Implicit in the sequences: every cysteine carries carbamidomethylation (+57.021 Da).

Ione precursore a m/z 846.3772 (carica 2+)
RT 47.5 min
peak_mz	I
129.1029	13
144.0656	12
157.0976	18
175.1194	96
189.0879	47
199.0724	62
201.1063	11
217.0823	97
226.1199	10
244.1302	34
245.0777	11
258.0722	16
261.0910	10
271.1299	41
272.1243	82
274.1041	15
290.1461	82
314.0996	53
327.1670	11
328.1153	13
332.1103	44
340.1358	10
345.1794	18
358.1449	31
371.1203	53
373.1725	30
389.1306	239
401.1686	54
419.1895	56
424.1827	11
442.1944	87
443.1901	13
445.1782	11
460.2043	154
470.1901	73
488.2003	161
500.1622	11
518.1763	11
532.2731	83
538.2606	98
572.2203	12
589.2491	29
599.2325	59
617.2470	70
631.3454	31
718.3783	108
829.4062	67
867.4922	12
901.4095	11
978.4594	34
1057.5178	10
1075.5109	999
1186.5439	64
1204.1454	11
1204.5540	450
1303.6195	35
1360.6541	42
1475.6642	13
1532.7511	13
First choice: DTDGVEPMESVLEDR
Conf.: high, 99%
Other possibilities: none found
PTMs: none
Formula: C68H110N18O30S
Calculated mass: 1690.7356 Da
Matched intensity: 91%
Species: Homo sapiens
Order not fixed by the main ion series: D1-T2, M8-E9
Ions assigned: GV-CO internal 129.1029, GV internal 157.0976, y1+ 175.1194, a2+ 189.0879, b2-H2O+ 199.0724, b2+ 217.0823, ED internal 245.0777, ME internal 261.0910, DGV internal 272.1243, TDG internal 274.1041, y2+ 290.1461, b3-H2O+ 314.0996, b3+ 332.1103, EPM-H2O internal 340.1358, EPM internal 358.1449, b4-H2O+ 371.1203, TDGV internal 373.1725, b4+ 389.1306, DGVE internal 401.1686, y3+ 419.1895, PMES internal 445.1782, a5+ 460.2043, b5-H2O+ 470.1901, b5+ 488.2003, y4+ 532.2731, y9++ 538.2606, a6+ 589.2491, b6-H2O+ 599.2325, b6+ 617.2470, y5+ 631.3454, y6+ 718.3783, y7-H2O+ 829.4062, y8+ 978.4594, y9+ 1075.5109, y10-H2O+ 1186.5439, y10+ 1204.5540, y11+ 1303.6195, y12+ 1360.6541, y13+ 1475.6642

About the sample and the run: In terms of species, the sample is from Homo sapiens. The experiment used HCD for fragmentation.